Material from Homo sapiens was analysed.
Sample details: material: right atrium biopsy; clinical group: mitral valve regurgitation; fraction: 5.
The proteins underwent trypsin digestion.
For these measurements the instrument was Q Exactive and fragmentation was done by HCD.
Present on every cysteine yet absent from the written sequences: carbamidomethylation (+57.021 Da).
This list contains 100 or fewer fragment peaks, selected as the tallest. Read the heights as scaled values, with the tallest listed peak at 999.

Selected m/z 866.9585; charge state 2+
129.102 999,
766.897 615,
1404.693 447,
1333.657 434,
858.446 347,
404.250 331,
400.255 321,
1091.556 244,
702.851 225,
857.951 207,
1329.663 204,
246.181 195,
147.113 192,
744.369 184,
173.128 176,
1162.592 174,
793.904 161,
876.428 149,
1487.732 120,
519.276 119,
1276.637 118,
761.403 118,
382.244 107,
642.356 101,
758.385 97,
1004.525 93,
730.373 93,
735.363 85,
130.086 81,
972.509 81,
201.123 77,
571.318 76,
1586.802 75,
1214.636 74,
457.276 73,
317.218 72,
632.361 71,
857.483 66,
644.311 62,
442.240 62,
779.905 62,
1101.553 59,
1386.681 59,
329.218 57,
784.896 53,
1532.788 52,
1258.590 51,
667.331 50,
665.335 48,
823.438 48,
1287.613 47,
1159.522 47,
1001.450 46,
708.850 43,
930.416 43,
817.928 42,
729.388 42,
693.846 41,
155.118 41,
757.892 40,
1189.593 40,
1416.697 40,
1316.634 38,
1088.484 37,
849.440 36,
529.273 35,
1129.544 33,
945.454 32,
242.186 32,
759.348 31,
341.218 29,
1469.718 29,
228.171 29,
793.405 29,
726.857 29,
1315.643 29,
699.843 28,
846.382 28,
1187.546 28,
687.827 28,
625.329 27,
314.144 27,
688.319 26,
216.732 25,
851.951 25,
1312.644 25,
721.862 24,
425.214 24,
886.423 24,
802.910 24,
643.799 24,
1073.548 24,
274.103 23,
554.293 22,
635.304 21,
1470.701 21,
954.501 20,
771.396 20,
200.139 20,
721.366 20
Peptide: SLKAGNASKDEIDSAVK (confidence 99%)
Mods: none; Elemental formula: C72H125N21O28; Calculated monoisotopic mass: 1731.9003 Da; Error: +1.2 ppm; Bond coverage: 16 of 16; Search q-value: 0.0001; Protein: Tryptophan--tRNA ligase, cytoplasmic (WARS1, P23381); Location: 25-41; Residues the ladder does not order: none
Peak identities: {"129.102": "y1-H2O", "130.086": "y1-NH3", "147.113": "y1", "173.128": "a2", "200.139": "int KA", "201.123": "b2", "228.171": "y2-H2O", "242.186": "int LK", "246.181": "y2", "274.103": "int DSA", "314.144": "int AGNA", "317.218": "y3", "329.218": "b3", "382.244": "b4-H2O", "400.255": "b4", "404.250": "y4", "457.276": "b5", "519.276": "y5", "554.293": "b6-NH3", "571.318": "b6", "625.329": "b7-NH3", "632.361": "y6", "642.356": "b7", "665.335": "b13²⁺", "667.331": "y13²⁺", "693.846": "y14-H2O²⁺", "699.843": "b14-H2O²⁺", "702.851": "y14²⁺", "708.850": "b14²⁺", "729.388": "b8", "735.363": "b15-H2O²⁺", "744.369": "b15²⁺", "757.892": "y15-H2O²⁺", "758.385": "y15-NH3²⁺", "761.403": "y7", "766.897": "y15²⁺", "784.896": "b16-H2O²⁺", "793.904": "b16²⁺", "823.438": "y16²⁺", "857.483": "b9", "857.951": "p-H2O²⁺", "858.446": "p-NH3²⁺", "876.428": "y8", "954.501": "b10-H2O", "972.509": "b10", "1004.525": "y9", "1073.548": "y10-H2O", "1091.556": "y10", "1101.553": "b11", "1162.592": "y11", "1214.636": "b12", "1276.637": "y12", "1312.644": "b13-NH3", "1315.643": "y13-H2O", "1316.634": "y13-NH3", "1329.663": "b13", "1333.657": "y13", "1386.681": "y14-H2O", "1404.693": "y14", "1416.697": "b14", "1469.718": "b15-H2O", "1470.701": "b15-NH3", "1487.732": "b15", "1532.788": "y15", "1586.802": "b16"}